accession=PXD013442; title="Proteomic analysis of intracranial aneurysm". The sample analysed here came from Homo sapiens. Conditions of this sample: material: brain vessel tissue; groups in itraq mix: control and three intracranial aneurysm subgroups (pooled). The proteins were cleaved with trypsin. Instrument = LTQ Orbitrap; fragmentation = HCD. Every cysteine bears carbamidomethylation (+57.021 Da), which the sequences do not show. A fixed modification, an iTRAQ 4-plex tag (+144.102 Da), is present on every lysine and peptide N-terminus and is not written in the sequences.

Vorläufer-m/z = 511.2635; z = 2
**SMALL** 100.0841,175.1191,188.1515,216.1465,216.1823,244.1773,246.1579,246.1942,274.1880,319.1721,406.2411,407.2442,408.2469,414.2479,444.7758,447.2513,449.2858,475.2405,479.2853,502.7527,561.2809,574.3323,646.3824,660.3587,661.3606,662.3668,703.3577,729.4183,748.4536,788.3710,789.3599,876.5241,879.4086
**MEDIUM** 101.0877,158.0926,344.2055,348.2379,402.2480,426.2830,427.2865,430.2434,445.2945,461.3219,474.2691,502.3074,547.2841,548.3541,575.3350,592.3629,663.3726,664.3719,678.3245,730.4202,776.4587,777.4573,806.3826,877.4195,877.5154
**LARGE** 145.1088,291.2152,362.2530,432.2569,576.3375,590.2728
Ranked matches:
1) AQMDLSGR, probability 0.99
Calculated mass: 1020.5144 Da
Mass error: -1.9 ppm
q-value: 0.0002
Protein match: Coagulation factor XIII A chain (F13A1, P00488)
Protein positions: 246-253
Observed mass: 1020.512 Da
Stretches of unproven order: S6-G7
Fragment ions:
* 175.1191 = y1
* 319.1721 = y3
* 432.2569 = y4
* 547.2841 = y5
* 678.3245 = y6
* 806.3826 = y7
* 216.1465 = b1
* 344.2055 = b2
* 590.2728 = b4
* 703.3577 = b5
* 158.0926 = y1-NH3
* 414.2479 = y4-H2O
* 788.3710 = y7-H2O
* 789.3599 = y7-NH3
* 188.1515 = a1
* 447.2513 = a3
* 502.7527 = prec-NH3(2+)
* 145.1088 = tag ion